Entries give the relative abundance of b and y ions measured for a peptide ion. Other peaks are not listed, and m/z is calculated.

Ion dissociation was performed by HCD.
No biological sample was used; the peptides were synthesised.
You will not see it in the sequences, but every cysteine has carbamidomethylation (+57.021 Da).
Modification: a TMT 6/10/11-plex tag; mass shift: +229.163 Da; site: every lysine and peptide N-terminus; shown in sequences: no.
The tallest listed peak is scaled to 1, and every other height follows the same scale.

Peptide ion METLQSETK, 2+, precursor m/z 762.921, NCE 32
361.211:0.524 b1
376.276:1.000 y1
477.323:0.667 y2
490.253:1.000 b2
591.301:0.619 b3
606.366:0.286 y3
693.398:0.905 y4
704.385:0.762 b4
821.457:0.571 y5
832.444:0.714 b5
919.476:0.238 b6
934.541:0.428 y6
1035.588:0.667 y7
1048.518:0.571 b7
1149.566:0.190 b8
1164.631:0.571 y8

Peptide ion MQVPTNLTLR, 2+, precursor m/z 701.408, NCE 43
175.119:0.540 y1
288.203:0.100 y2
361.211:0.490 b1
389.251:0.050 y3
489.269:1.000 b2
502.335:0.070 y4
588.338:0.700 b3
616.378:0.040 y5
685.390:0.020 b4
717.425:0.020 y6
786.438:0.090 b5
814.478:0.290 y7
900.481:0.190 b6
913.547:0.080 y8
1013.565:0.040 b7
1041.605:0.090 y9
1114.613:0.010 b8
1227.697:0.040 b9

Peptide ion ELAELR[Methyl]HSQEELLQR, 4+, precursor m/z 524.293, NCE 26
175.119:0.080 y1
208.634:0.030 y3^2
265.176:0.070 y4^2
303.178:0.200 y2
329.698:0.010 y5^2
359.213:0.030 b1
364.884:0.030 b7^3
393.894:0.040 b8^3
416.262:0.490 y3
436.580:0.260 b9^3
458.248:0.020 y7^2
472.297:0.050 b2
474.932:0.280 y11^3
478.292:0.060 b6^2
479.595:0.560 b10^3
501.764:0.040 y8^2
517.946:0.020 y12^3
522.609:1.000 b11^3
529.346:0.450 y4
543.334:0.040 b3
546.822:0.290 b7^2
560.304:0.210 b12^3
570.294:0.010 y9^2
590.338:0.130 b8^2
597.998:0.020 b13^3
640.684:0.010 b14^3
654.367:0.170 b9^2
658.388:0.230 y5
672.377:0.150 b4
711.894:0.030 y11^2
718.888:0.110 b10^2
776.416:0.030 y12^2
783.410:0.240 b11^2
787.431:0.200 y6
839.952:0.060 b12^2
896.494:0.010 b13^2

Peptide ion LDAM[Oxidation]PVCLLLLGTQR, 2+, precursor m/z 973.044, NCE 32
175.119:0.444 y1
343.254:0.444 b1
458.281:1.000 b2
461.247:0.222 y4
529.318:0.444 b3
676.354:0.333 b4
687.415:0.111 y6
1073.614:0.111 y9
1269.735:0.778 y11
1487.807:0.111 y13
1602.834:0.111 y14

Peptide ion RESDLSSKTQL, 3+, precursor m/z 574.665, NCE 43
132.102:0.050 y1
193.639:0.050 b1^2
258.161:0.050 b2^2
260.160:0.020 y2
301.677:0.050 b3^2
359.190:1.000 b4^2
386.271:0.040 b1
415.732:0.040 b5^2
459.248:0.050 b6^2
502.764:0.030 b7^2
515.314:0.010 b2
602.346:0.010 b3
681.393:0.030 b8^2
717.373:0.110 b4
718.466:0.020 y4
731.917:0.020 b9^2
805.498:0.030 y5
830.457:0.010 b5
892.530:0.040 y6
917.489:0.010 b6
1004.521:0.020 b7
1005.614:0.030 y7

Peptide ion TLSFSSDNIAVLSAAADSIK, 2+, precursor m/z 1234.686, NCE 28
331.218:0.130 b1
376.276:0.510 y1
444.302:0.280 b2
489.360:0.090 y2
531.334:0.200 b3
576.392:1.000 y3
678.402:0.170 b4
691.419:0.170 y4
762.456:0.200 y5
765.434:0.150 b5
833.493:0.210 y6
852.466:0.080 b6
904.530:0.150 y7
967.493:0.440 b7
991.562:0.410 y8
1081.536:0.150 b8
1104.646:0.340 y9
1194.620:0.260 b9
1203.715:0.140 y10
1265.657:0.200 b10
1274.752:0.300 y11
1364.726:0.200 b11
1477.810:0.120 b12
1501.879:0.140 y13

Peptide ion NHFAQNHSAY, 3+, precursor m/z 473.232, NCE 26
182.081:0.420 y1
241.140:0.370 b2^2
253.118:0.090 y2
314.674:0.300 b3^2
344.213:0.140 b1
350.192:0.120 b4^2
414.222:0.120 b5^2
471.243:0.320 b6^2
477.209:0.080 y4
481.272:1.000 b2
539.773:0.290 b7^2
583.289:0.190 b8^2
591.252:0.090 y5
618.807:0.120 b9^2
699.378:0.090 b4
719.311:0.150 y6
790.348:0.430 y7
941.479:0.180 b6

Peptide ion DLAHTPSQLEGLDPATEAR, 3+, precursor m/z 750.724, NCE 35
175.119:0.120 y1
246.156:0.130 y2
322.672:0.010 y6^2
333.692:0.170 b4^2
345.197:0.110 b1
384.216:0.170 b5^2
432.742:0.020 b6^2
458.281:0.150 b2
476.258:0.090 b7^2
529.318:0.490 b3
540.288:0.060 b8^2
547.283:0.020 y5
596.830:0.030 b9^2
644.336:1.000 y6
666.377:0.210 b4
689.862:0.030 b11^2
759.363:0.070 y7
767.425:0.190 b5
929.469:0.180 y9
951.510:0.020 b7
1038.526:0.020 b18^2
1058.511:0.150 y10
1171.595:0.080 y11
1386.686:0.020 y13
1483.739:0.040 y14